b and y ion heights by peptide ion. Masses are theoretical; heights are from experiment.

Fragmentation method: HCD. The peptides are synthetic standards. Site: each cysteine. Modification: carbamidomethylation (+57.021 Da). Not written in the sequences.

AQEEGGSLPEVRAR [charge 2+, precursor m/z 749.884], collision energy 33
175.119	477	y1
200.103	829	b2
246.156	174	y2
329.146	328	b3
402.257	93	y3
420.756	66	y7++
458.188	71	b4
464.272	84	y8++
492.783	108	y9++
501.326	586	y4
521.294	999	y10++
572.231	43	b6
585.815	689	y11++
650.336	383	y12++
659.263	66	b7
714.365	206	y13++
727.421	630	y6
772.347	108	b8
840.505	97	y7
927.537	84	y8
984.559	107	y9
998.443	54	b10
1041.580	261	y10
1170.623	174	y11
1253.612	148	b12
1299.665	159	y12
1324.649	144	b13

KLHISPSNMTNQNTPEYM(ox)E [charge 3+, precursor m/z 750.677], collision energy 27
148.060	509	y1
242.186	46	b2
295.096	727	y2
379.245	94	b3
439.248	215	b8++
458.159	292	y3
492.329	304	b4
504.768	214	b9++
555.292	259	b10++
579.361	239	b5
612.314	137	b11++
676.343	273	b12++
684.255	636	y5
733.364	283	b13++
783.888	826	b14++
785.302	117	y6
832.415	61	b15++
877.489	206	b8
896.936	999	b16++
978.468	613	b17++
1008.530	155	b9
1051.985	212	b18++
1109.577	144	b10
1223.620	77	b11
1351.679	42	b12

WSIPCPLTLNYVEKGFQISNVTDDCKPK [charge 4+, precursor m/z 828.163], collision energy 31
147.113	157	y1
244.166	514	y2
274.119	999	b2
324.163	64	y5++
372.261	87	y3
387.203	118	b3
432.200	107	y7++
532.291	441	y4
582.272	91	y10++
647.318	324	y5
710.018	52	y18+++
762.345	365	y6
776.377	105	y13++
854.423	60	b7
863.393	994	y7
868.935	123	y15++
889.455	357	y23+++
933.457	129	y16++
942.798	82	y24+++
962.461	261	y8
975.149	178	y25+++
982.991	260	y17++
1012.844	60	y26+++
1064.523	187	y18++
1068.555	60	b9
1076.504	292	y9
1121.544	218	y19++
1163.536	440	y10
1178.086	186	y20++
1228.610	240	y21++
1276.620	190	y11
1333.678	904	y23++
1404.679	76	y12
1608.769	94	y14

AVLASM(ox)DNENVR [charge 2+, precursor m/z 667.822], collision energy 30
171.113	739	b2
175.119	177	y1
274.187	82	y2
284.197	712	b3
355.234	129	b4
388.230	139	y3
442.266	13	b5
447.193	111	y7++
490.709	333	y8++
526.227	167	y9++
582.769	455	y10++
631.316	268	y5
632.304	51	y11++
746.343	442	y6
893.378	292	y7
980.410	999	y8
1051.447	832	y9
1164.531	294	y10

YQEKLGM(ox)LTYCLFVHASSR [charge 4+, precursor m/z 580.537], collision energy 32
175.119	201	y1
279.143	432	y5++
292.129	274	b2
328.677	92	y6++
349.183	187	y3
402.212	134	y7++
420.220	523	y4
421.172	54	b3
433.707	63	b7++
458.754	151	y8++
538.769	315	y9++
540.773	63	b9++
549.267	110	b4
557.279	999	y5
620.301	346	y10++
622.305	125	b10++
633.659	67	y16+++
656.347	739	y6
670.824	319	y11++
676.673	212	y17+++
686.666	51	b17+++
719.359	120	y18+++
719.372	120	b6
727.366	240	y12++
803.416	713	y7
829.395	126	y14++
866.408	82	b7
885.937	55	y15++
916.500	366	y8
1076.531	226	y9
1239.594	161	y10

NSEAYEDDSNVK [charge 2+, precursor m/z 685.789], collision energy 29
147.113	165	y1
202.082	499	b2
331.125	519	b3
402.162	283	b4
447.256	127	y4
485.212	69	y8++
562.283	154	y5
565.225	70	b5
677.310	498	y6
806.353	633	y7
969.416	999	y8
1040.453	785	y9
1169.496	286	y10

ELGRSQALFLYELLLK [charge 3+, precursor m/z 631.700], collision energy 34
147.113	136	y1
243.134	86	b2
260.197	213	y2
371.696	56	b7++
373.281	182	y3
389.739	28	y6++
428.238	69	b8++
446.281	18	y7++
456.257	22	b4
486.365	233	y4
501.772	37	b9++
615.408	264	y5
639.846	17	b11++
671.347	64	b6
742.384	703	b7
778.471	999	y6
825.983	132	y14++
855.468	569	b8
882.525	21	y15++
891.555	554	y7
1002.537	334	b9
1038.623	516	y8
1115.621	63	b10
1151.708	37	y9
1278.684	24	b11

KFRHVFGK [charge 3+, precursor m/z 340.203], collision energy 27
147.113	125	y1
204.134	266	y2
216.640	8	b3++
225.639	29	y4++
285.169	58	b4++
294.169	39	y5++
334.703	54	b5++
351.203	290	y3
372.219	67	y6++
408.237	50	b6++
432.272	13	b3
436.748	113	b7++
445.753	999	y7++
450.271	57	y4
569.331	46	b4
587.330	35	y5
668.399	28	b5